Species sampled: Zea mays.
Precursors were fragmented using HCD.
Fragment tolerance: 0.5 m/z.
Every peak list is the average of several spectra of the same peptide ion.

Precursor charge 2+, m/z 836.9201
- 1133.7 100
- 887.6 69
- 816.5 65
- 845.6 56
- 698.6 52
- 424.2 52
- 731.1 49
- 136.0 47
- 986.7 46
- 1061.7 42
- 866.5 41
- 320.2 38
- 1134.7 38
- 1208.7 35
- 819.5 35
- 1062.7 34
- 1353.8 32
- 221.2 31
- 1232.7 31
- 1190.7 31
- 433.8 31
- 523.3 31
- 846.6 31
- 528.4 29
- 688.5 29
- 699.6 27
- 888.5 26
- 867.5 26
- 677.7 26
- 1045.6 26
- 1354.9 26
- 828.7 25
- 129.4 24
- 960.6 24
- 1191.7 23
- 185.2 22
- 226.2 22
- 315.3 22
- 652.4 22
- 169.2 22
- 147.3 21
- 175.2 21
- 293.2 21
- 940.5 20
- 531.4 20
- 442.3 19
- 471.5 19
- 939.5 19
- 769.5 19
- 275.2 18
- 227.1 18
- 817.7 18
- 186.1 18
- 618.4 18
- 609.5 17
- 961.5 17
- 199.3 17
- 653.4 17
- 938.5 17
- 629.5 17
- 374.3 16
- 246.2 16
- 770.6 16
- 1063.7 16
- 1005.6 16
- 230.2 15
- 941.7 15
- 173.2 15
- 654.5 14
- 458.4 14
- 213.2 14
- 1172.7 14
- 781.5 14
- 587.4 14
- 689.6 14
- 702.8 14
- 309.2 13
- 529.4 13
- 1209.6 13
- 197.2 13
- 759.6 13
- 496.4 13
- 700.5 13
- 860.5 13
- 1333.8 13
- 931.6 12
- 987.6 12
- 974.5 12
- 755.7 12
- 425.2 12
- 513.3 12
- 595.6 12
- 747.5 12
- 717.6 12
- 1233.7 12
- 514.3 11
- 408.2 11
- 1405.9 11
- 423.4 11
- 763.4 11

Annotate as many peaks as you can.
147.3,y1+
315.3,y3+
471.5,y4+
528.4,y5+
698.6,y7+
845.6,y8+
423.4,y8++
960.6,y9+
1061.7,y10+
531.4,y10++
1190.7,y11+
1353.8,y12+
221.2,b2+
320.2,b3+
1172.7,y11-H2O+
529.4,y5+ iso1
699.6,y7+ iso1
846.6,y8+ iso1
961.5,y9+ iso1
1062.7,y10+ iso1
1191.7,y11+ iso1
1354.9,y12+ iso1

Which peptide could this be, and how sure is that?
1. YGVYETDFGLGRPAK	0.99

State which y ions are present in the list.
y1, y3, y4, y5, y7, y8, y9, y10, y11 and y12.

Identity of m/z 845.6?
m/z 845.6 is y8+: the last 8 residues (FGLGRPAK), charge 1+.

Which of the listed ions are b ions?
b2 and b3.